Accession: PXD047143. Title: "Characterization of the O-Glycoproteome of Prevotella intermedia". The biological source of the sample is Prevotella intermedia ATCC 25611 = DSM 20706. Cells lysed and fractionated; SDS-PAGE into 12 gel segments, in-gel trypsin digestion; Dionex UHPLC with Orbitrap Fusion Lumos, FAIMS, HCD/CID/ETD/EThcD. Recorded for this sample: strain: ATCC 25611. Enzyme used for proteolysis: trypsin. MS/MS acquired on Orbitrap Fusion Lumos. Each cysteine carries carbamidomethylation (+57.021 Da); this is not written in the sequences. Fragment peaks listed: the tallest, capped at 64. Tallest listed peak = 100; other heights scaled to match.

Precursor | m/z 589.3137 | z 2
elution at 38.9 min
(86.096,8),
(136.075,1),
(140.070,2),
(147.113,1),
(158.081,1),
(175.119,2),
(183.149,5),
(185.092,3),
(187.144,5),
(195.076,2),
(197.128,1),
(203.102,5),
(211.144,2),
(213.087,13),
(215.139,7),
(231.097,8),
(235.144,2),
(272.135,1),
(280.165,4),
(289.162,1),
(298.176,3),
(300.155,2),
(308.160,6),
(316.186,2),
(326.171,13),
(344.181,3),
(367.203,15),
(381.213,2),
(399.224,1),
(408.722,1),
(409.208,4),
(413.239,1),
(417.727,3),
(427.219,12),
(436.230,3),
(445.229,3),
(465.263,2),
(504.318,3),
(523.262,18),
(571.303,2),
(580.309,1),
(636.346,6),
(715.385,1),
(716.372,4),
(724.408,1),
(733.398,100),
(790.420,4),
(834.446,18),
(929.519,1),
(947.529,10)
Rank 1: ETLTPISFNR, 0.99
PTMs: none
Calculated mass: 1176.6139 Da
Precursor mass error: -0.9 ppm
Cleavages seen: 8 of 9
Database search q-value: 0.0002
Order taken from the database: E1-T2
Fragment matches: 175.119 [y1] | 289.162 [y2] | 436.230 [y3] | 523.262 [y4] | 636.346 [y5] | 733.398 [y6] | 367.203 [y6^2] | 834.446 [y7] | 417.727 [y7^2] | 947.529 [y8] | 231.097 [b2] | 344.181 [b3] | 445.229 [b4] | 272.135 [y2-NH3] | 715.385 [y6-H2O] | 716.372 [y6-NH3] | 408.722 [y7-H2O^2] | 929.519 [y8-H2O] | 465.263 [y8-H2O^2] | 213.087 [b2-H2O] | 326.171 [b3-H2O] | 427.219 [b4-H2O] | 203.102 [a2] | 316.186 [a3] | 580.309 [p-H2O^2] | 183.149 [internal PI-CO] | 187.144 [internal TL-CO] | 197.128 [internal TL-H2O] | 211.144 [internal PI] | 215.139 [internal TL] | 280.165 [internal PIS-H2O] | 298.176 [internal PIS] | 399.224 [internal TPIS] | 413.239 [internal TLTP] | 86.096 [L/I immonium]